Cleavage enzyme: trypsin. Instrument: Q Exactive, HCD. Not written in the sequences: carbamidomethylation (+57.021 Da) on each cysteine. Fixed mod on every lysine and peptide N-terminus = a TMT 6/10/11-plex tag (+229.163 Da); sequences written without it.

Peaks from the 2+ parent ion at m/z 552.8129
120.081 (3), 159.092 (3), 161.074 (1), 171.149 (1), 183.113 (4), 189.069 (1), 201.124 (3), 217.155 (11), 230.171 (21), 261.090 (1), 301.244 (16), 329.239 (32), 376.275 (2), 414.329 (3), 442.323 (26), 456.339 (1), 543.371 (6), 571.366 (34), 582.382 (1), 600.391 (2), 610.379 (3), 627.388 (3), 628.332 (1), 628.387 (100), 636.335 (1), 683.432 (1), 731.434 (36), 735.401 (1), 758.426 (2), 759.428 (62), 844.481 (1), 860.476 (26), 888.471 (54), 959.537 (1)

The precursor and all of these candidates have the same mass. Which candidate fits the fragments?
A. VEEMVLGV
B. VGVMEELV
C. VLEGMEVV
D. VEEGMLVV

VLEGMEVV, option C.

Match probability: 99%
Peak identities:
m/z 161.074: int GM-28
m/z 189.069: int GM
m/z 217.155: y2
m/z 230.171: cleaved tag
m/z 261.090: int ME
m/z 301.244: a1
m/z 329.239: b1
m/z 414.329: a2
m/z 442.323: b2
m/z 543.371: a3
m/z 571.366: b3
m/z 600.391: a4
m/z 610.379: b4-18
m/z 628.387: b4
m/z 731.434: a5
m/z 759.428: b5
m/z 860.476: a6
m/z 888.471: b6